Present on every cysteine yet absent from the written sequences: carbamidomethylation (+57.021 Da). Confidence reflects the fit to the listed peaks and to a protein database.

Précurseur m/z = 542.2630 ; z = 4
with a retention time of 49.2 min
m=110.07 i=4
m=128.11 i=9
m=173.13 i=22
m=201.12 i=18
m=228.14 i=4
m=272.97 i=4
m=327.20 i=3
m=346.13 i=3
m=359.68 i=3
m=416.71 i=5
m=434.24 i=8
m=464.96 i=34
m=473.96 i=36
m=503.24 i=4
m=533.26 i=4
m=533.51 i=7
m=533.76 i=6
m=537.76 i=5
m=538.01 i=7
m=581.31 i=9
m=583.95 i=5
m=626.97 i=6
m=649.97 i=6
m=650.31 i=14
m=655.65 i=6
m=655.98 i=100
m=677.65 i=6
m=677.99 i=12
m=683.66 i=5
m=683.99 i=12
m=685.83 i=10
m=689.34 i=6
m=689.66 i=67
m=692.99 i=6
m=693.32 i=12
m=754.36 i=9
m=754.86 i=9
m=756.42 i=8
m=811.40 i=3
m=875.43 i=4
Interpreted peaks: y4 434.24, y5 +F 581.31, y6++ +H 359.68, y7++ +N 416.71, y11++ 685.83, y12++ +H 754.36, y12+++ 503.24, y14++ +EL 875.43, y14+++ 583.95, y15+++ +E 626.97, y16+++ +S 655.98, y17+++ +T 689.66, b2 +VT 201.12, a2 173.13, p-H2O++++ 537.76, p-NH3++++ 538.01, internal-SEE 346.13, Imm-H 110.07, y12++ isotope 754.86
Peptide matches:
1) VTSEELHYFVQ(+0.98)NHFTSAR - likely, 80%
2) VTSEELHYFVQN(+0.98)HFTSAR - unlikely, 15%
These differ only in where the modification sits.
From protein: Cytochrome b-c1 complex subunit 2, mitochondrial (UQCRC2, P22695)
Protein's organism: Homo sapiens
Observed mass: 2165.023 Da

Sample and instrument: The analysed material came from Homo sapiens. Digestion was done with trypsin. The experiment used HCD for fragmentation.